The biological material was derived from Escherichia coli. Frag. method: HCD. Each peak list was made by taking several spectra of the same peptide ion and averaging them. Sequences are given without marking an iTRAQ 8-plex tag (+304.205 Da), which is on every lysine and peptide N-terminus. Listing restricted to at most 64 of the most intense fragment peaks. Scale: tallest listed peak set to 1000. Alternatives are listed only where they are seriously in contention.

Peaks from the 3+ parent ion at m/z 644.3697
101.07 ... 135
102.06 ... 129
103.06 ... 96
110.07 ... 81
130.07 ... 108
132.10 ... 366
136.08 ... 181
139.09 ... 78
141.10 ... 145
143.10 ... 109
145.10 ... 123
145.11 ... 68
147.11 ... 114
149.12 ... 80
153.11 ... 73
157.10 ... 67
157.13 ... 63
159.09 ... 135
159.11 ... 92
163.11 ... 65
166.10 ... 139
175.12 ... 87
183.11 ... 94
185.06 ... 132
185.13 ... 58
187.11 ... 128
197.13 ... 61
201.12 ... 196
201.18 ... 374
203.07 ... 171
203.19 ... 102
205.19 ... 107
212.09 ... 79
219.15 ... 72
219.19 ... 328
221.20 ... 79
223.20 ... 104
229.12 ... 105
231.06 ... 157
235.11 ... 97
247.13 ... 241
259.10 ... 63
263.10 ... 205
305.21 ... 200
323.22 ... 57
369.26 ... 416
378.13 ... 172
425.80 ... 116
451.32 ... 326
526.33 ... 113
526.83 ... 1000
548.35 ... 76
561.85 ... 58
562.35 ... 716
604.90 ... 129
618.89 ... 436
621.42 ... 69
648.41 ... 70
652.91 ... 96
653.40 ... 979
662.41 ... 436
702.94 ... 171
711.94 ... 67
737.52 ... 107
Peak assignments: 526.83: b4(2+); 653.40: b7-18(2+); 562.35: b5(2+); 662.41: b7(2+); 618.89: b6(2+); 369.26: b1(2+); 132.10: y1; 247.13: y2; 263.10: internal FD; 305.21: intact tag; 201.12: internal LS; 378.13: internal FDD; 203.07: internal SD; 702.94: b8-18(2+); 231.06: internal DD; 185.06: internal SD-18; 187.11: internal SV; 425.80: b2(2+); 737.52: b1; 229.12: y2-18; 235.11: internal FD-28; 183.11: internal LS-18; 159.11: internal SV-28; 711.94: b8(2+); 157.13: internal AL-28; 185.13: internal AL
Possible sequences:
1) KLSDALSVFDDL (high)
Bonds covered: 9 of 11